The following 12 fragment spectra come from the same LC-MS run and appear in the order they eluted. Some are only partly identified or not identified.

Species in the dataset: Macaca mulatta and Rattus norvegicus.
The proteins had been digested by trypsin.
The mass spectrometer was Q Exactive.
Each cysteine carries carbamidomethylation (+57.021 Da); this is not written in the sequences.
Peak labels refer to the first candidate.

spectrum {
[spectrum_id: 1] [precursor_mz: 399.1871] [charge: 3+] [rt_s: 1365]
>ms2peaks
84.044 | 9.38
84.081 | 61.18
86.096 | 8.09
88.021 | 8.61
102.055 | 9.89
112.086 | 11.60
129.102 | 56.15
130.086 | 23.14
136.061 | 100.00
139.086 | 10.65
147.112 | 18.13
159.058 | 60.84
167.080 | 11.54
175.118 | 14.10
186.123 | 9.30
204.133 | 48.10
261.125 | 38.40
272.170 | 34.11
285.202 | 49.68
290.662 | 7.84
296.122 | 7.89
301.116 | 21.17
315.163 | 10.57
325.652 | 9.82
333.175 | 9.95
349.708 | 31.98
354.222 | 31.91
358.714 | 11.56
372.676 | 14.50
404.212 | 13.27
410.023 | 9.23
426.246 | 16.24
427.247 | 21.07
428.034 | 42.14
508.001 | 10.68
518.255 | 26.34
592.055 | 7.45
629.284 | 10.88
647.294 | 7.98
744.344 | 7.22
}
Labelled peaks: 84.044: imm E-H2O, 84.081: imm K-NH3, 102.055: imm E, 112.086: imm R-NH3, 129.102: y1-H2O, 130.086: y1-NH3, 147.112: y1, 186.123: y2-H2O, 204.133: y2, 285.202: b2, 290.662: b5-H3PO4²⁺, 315.163: y3-H2O, 333.175: y3, 354.222: b3-H3PO4, 372.676: y7²⁺, 404.212: y4, 518.255: y5, 629.284: y6-H2O, 647.294: y6, 744.344: y7
Possible sequences:
* RKS(ph)PENAEGK (confidence 99%)
Mass error: +0.0 ppm; Matched intensity: 48%

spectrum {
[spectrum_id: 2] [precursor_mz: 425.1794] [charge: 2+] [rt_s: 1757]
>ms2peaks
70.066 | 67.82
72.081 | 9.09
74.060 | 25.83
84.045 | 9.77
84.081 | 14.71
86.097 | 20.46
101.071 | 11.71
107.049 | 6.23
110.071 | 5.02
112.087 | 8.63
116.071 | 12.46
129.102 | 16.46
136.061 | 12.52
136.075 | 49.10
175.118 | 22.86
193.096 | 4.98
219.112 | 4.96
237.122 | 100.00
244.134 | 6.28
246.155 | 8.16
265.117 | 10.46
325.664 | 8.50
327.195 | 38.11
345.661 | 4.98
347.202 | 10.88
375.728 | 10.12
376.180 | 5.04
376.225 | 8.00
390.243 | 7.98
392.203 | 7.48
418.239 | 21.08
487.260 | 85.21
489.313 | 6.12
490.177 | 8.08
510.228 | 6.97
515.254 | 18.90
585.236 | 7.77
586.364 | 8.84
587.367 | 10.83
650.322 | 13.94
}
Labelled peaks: 74.060: a1, 112.087: imm R-NH3, 136.075: imm Y, 175.118: y1, 237.122: a2, 244.134: y5-H3PO4²⁺, 246.155: y2, 265.117: b2, 325.664: y6-H3PO4²⁺, 347.202: y3, 418.239: y4, 487.260: y5-H3PO4, 585.236: y5, 650.322: y6-H3PO4
Possible sequences:
* TYS(ph)ATAR (confidence 99%)
Mass error: +1.5 ppm; Matched intensity: 53%

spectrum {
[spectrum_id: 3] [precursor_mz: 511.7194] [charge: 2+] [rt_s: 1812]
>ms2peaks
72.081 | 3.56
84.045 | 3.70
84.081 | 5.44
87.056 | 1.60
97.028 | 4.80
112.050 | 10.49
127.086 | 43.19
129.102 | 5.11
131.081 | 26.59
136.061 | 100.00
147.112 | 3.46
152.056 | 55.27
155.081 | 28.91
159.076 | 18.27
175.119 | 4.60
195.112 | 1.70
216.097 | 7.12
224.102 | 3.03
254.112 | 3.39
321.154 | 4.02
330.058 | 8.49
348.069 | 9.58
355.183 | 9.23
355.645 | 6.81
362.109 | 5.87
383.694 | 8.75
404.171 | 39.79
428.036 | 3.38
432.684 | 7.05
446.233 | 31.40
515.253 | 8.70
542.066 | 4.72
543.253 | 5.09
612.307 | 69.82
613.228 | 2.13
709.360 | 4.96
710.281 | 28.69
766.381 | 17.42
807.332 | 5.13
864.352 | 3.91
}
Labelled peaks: 127.086: internal-GP-CO, 131.081: a2, 155.081: internal-GP, 159.076: b2, 175.119: y1, 195.112: internal-PP, 216.097: b3, 355.183: y7-H3PO4²⁺, 355.645: y6²⁺, 362.109: internal-PPS(ph), 383.694: y8-H3PO4²⁺, 404.171: y7²⁺, 432.684: y8²⁺, 446.233: y4, 515.253: y5-H3PO4, 612.307: y6-H3PO4, 613.228: y5, 709.360: y7-H3PO4, 710.281: y6, 766.381: y8-H3PO4, 807.332: y7, 864.352: y8
Possible sequences:
* SAGPPS(ph)PSSR (confidence 98%)
Mass error: +1.2 ppm; Matched intensity: 62%

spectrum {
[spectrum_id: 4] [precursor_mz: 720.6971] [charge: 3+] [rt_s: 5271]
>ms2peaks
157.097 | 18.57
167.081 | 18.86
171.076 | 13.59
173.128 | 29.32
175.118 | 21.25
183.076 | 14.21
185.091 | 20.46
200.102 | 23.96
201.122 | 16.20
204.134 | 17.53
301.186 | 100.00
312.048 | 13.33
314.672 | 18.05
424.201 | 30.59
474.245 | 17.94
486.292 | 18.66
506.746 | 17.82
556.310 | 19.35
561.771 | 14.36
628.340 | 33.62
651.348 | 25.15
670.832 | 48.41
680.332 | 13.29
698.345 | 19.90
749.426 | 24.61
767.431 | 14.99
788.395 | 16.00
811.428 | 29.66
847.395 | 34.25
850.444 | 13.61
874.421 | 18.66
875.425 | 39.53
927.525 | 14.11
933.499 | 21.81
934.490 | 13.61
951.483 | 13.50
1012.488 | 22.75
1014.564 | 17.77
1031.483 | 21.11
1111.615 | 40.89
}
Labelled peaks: 183.076: b2-NH3, 200.102: b2, 204.134: y2, 301.186: y3, 556.310: y12²⁺, 651.348: b7-H3PO4, 850.444: b9-H3PO4, 927.525: y10, 951.483: b10-H3PO4, 1014.564: y11, 1111.615: y12
Possible sequences:
* AQSVS(ph)PVQATPSGGSAQLLPGK (confidence 75%)
* AQS(ph)VSPVQATPSGGSAQLLPGK (confidence 15%)
The peaks do not settle the modification site.

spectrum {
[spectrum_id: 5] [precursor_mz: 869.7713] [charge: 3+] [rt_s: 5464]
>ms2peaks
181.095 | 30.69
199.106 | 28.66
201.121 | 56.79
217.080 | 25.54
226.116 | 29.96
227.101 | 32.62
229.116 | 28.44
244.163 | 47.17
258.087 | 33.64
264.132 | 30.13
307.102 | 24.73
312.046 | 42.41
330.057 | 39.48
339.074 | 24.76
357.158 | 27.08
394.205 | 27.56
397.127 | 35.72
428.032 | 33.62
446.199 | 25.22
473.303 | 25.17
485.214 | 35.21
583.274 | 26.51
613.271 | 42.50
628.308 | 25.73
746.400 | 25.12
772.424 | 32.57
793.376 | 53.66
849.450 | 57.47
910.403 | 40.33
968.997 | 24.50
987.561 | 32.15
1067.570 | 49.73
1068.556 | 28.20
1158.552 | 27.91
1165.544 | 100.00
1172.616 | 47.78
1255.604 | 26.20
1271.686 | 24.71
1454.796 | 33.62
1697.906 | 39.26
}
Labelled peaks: 199.106: a2, 227.101: b2, 244.163: y2, 357.158: internal-PCV, 473.303: y4, 485.214: internal-PCVQ, 613.271: internal-PCVQQ, 746.400: y7, 849.450: y16²⁺, 910.403: b8, 968.997: y18-NH3²⁺, 1172.616: y11, 1271.686: y12, 1697.906: y16
Possible sequences:
* EPAPCVQQPTVEVNALQTGDKTPK (confidence 90%)
Mass error: -3.4 ppm; Matched intensity: 35%

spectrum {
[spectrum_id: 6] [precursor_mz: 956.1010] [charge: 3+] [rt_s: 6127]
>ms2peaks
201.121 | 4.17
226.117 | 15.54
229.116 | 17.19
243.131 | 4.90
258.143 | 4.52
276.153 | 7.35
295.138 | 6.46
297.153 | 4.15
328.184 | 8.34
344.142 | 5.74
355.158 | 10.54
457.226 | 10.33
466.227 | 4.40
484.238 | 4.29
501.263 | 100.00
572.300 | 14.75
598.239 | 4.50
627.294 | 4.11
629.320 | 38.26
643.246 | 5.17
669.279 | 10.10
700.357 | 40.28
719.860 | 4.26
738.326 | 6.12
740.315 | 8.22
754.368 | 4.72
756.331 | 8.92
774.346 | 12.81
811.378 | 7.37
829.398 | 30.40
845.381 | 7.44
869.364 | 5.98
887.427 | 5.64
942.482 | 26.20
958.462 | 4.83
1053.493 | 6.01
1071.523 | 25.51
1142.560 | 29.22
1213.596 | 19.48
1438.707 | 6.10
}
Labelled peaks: 201.121: a2, 226.117: internal-PQ, 229.116: b2, 243.131: internal-EL, 258.143: y2-H2O, 276.153: y2, 297.153: internal-PQA, 328.184: b3, 344.142: internal-DVE, 355.158: internal-PQE, 457.226: b4, 484.238: y4-NH3, 501.263: y4, 572.300: y5, 627.294: b6-H2O, 629.320: y6, 700.357: y7, 719.860: y14²⁺, 754.368: y15-H3PO4²⁺, 756.331: b7-H2O, 774.346: b7, 829.398: y8, 887.427: b8, 942.482: y9, 958.462: b9, 1071.523: y10, 1142.560: y11, 1213.596: y12, 1438.707: y14
Possible sequences:
* IDVESTELASSES(ph)PQAAELEAGAPQEK (confidence 90%)
* IDVESTELASS(ph)ESPQAAELEAGAPQEK (confidence 5%)
The peaks do not settle the modification site.
Mass error: +0.2 ppm; Matched intensity: 87%

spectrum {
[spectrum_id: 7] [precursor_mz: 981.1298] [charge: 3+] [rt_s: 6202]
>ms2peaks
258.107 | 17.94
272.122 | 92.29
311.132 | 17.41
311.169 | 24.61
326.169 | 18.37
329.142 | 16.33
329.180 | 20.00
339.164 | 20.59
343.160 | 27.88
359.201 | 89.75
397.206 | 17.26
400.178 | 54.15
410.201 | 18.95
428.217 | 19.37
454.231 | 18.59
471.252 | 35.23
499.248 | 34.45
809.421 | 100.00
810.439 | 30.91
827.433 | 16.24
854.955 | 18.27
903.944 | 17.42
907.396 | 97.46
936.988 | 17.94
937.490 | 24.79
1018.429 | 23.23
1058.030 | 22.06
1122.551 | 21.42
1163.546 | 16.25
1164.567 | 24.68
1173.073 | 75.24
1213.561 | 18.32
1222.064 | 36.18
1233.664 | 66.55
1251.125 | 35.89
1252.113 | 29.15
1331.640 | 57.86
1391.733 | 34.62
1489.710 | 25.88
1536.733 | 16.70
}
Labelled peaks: 258.107: internal-EAG, 272.122: b3, 329.142: internal-AEAG, 329.180: internal-AGVT, 343.160: b4, 359.201: y3, 400.178: b5, 428.217: y4-H3PO4, 471.252: a6, 499.248: b6, 809.421: y8-H3PO4, 854.955: y17-H3PO4²⁺, 903.944: y17²⁺, 907.396: y8, 937.490: y9-H3PO4, 1018.429: y9-NH3, 1058.030: y20-H3PO4²⁺, 1122.551: y21-H3PO4²⁺, 1163.546: y10, 1173.073: y22-H3PO4²⁺, 1213.561: y22-NH3²⁺, 1222.064: y22²⁺, 1233.664: y12-H3PO4, 1251.125: y24-H3PO4²⁺, 1331.640: y12, 1391.733: y14-H3PO4, 1489.710: y14
Possible sequences:
* AAEAGVTEDQYGFLGTPAKQPGVQS(ph)PSR (confidence 99%)
Mass error: +0.7 ppm; Matched intensity: 80%

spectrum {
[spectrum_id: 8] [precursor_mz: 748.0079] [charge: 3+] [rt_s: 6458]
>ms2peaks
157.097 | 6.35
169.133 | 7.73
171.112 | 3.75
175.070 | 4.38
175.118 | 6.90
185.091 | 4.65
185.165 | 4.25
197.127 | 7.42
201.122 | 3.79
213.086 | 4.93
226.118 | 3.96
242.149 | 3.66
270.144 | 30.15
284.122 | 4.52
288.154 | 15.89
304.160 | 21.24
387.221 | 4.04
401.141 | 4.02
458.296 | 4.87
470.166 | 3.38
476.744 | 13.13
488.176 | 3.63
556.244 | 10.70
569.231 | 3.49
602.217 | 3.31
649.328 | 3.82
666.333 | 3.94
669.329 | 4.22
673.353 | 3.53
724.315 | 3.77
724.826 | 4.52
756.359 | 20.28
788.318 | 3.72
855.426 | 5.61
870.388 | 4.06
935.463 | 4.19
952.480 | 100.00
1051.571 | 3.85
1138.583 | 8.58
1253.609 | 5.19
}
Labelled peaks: 169.133: internal-VP-CO, 175.070: b2, 175.118: y1, 197.127: internal-VP, 201.122: internal-SI, 270.144: b3-H2O, 288.154: b3, 304.160: y2, 387.221: b4, 476.744: y8²⁺, 556.244: y4, 649.328: internal-PVSLHD, 669.329: y5, 756.359: y6, 855.426: y7, 952.480: y8, 1138.583: y10, 1253.609: y11
Possible sequences:
* SSIVSNS(ph)SFDSVPVSLHDER (confidence 45%)
* SSIVSNSS(ph)FDSVPVSLHDER (confidence 30%)
* SSIVS(ph)NSSFDSVPVSLHDER (confidence 25%)
The peaks do not settle the modification site.

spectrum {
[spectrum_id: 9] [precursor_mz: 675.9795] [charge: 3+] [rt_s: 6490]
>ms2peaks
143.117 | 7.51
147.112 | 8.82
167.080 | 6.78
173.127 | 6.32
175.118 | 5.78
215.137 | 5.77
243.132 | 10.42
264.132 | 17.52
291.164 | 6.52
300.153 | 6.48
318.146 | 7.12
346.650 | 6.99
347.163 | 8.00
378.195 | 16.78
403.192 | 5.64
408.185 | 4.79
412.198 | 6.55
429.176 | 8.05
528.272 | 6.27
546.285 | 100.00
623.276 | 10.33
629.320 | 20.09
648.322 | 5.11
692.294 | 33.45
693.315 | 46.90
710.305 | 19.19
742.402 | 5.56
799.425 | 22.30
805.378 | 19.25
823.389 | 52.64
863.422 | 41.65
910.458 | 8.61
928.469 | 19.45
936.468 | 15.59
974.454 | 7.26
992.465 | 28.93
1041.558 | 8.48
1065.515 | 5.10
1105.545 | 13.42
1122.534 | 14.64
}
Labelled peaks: 147.112: y1, 167.080: b2-H3PO4, 215.137: internal-LE-CO, 243.132: internal-LE, 264.132: b3-H3PO4, 291.164: y3, 300.153: internal-LEG, 318.146: internal-GIM(ox), 347.163: y7²⁺, 378.195: y4, 408.185: b5-H3PO4, 528.272: y6-H2O, 546.285: y6, 623.276: b7-H3PO4, 629.320: y7-CH4SO, 693.315: y7, 710.305: b8-H3PO4, 742.402: y8-CH4SO, 799.425: y9-CH4SO, 823.389: b9-H3PO4, 863.422: y9, 928.469: y10-CH4SO, 936.468: b10-H3PO4, 974.454: y10-H2O, 992.465: y10, 1065.515: b11-H3PO4, 1105.545: y11, 1122.534: b12-H3PO4
Possible sequences:
* S(ph)PPSGSQSLLEGIM(ox)PASGSK (confidence 98%)
Mass error: +2.0 ppm; Matched intensity: 81%

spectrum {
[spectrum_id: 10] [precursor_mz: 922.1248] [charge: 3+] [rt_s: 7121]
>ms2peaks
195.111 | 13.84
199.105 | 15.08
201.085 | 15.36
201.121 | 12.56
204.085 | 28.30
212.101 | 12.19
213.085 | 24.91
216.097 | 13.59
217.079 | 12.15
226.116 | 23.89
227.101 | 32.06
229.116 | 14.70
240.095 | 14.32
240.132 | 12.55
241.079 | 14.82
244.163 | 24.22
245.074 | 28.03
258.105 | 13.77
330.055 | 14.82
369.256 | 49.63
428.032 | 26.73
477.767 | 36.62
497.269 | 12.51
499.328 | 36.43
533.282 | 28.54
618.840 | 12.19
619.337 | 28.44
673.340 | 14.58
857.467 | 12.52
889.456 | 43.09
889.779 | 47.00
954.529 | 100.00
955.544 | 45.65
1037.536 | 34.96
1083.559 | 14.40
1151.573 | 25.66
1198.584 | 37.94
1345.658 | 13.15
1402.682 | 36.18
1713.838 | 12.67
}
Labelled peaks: 195.111: internal-PP, 199.105: internal-PT, 201.121: internal-SL, 212.101: internal-PGG, 217.079: internal-DE-CO, 226.116: internal-QP, 227.101: internal-EP, 240.095: internal-EQ-H2O, 245.074: internal-DE, 258.105: internal-EQ, 369.256: b3, 477.767: y8²⁺, 499.328: y4, 533.282: y9-H2O²⁺, 673.340: y11²⁺, 857.467: y7, 889.456: precursor-H3PO4³⁺, 954.529: y8, 1083.559: y9, 1151.573: b12-H3PO4, 1198.584: y10, 1345.658: y11, 1402.682: y12
Possible sequences:
* VLRPPGGGS(ph)NFSLGFDEPTEQPVRK (confidence 55%)
* VLRPPGGGSNFS(ph)LGFDEPTEQPVRK (confidence 35%)
The peaks do not settle the modification site.

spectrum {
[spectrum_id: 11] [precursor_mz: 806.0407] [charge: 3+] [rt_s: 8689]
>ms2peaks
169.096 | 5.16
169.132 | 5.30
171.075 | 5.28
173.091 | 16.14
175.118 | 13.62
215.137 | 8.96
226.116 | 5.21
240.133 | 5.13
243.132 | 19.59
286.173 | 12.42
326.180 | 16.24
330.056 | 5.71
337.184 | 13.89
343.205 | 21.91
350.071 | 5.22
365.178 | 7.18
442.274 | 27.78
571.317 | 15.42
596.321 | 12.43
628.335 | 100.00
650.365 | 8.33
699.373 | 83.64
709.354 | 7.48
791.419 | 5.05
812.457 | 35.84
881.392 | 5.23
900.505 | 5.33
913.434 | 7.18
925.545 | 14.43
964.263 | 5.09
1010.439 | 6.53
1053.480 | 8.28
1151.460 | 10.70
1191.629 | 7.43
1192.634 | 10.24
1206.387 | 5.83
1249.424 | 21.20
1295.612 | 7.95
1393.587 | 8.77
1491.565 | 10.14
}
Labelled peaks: 169.096: internal-PA, 173.091: b2, 175.118: y1, 215.137: internal-EL-CO, 243.132: internal-EL, 286.173: b3, 326.180: y3-NH3, 343.205: y3, 442.274: y4, 571.317: y5, 628.335: b7, 699.373: y7, 812.457: y8, 925.545: y9, 1151.460: b12-H3PO4, 1249.424: b12, 1393.587: b14-H3PO4, 1491.565: b14
Possible sequences:
* TALPTSGS(ph)S(ph)TGELELLAGEVPAR (confidence 15%)
* TALPTS(ph)GSS(ph)TGELELLAGEVPAR (confidence 15%)
* TALPTS(ph)GS(ph)STGELELLAGEVPAR (confidence 15%)
* TALPT(ph)SGSS(ph)TGELELLAGEVPAR (confidence 10%)
* another sequence or form (confidence 45%)
The peaks do not settle the modification site.

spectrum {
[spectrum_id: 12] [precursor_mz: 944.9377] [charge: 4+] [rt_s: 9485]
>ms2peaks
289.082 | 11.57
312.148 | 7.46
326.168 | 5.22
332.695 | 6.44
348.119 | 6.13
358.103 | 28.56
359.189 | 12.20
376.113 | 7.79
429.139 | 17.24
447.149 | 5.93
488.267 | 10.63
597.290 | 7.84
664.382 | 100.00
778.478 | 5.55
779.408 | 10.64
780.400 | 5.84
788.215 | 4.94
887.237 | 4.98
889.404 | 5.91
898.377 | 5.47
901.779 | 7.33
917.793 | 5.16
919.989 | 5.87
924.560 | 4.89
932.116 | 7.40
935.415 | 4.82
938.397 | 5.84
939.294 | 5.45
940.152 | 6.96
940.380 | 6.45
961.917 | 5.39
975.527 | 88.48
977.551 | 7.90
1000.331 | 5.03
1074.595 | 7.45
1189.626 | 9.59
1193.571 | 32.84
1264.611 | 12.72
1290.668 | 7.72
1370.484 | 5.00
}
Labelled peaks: 289.082: b2, 332.695: y6²⁺, 348.119: a3, 358.103: b3-H2O, 376.113: b3, 429.139: b4-H2O, 447.149: b4, 488.267: y9²⁺, 664.382: y6, 779.408: y7, 938.397: b17-H2O²⁺, 975.527: y9, 1074.595: y10, 1189.626: y11, 1290.668: y12
Possible sequences:
* (ac)-MDSASQDINLNS(ph)PNKGVLSDFMTDVPVDPGVVHR (confidence 65%)
* (ac)-MDSASQDINLNSPNKGVLS(ph)DFMTDVPVDPGVVHR (confidence 20%)
* another sequence or form (confidence 15%)
The peaks do not settle the modification site.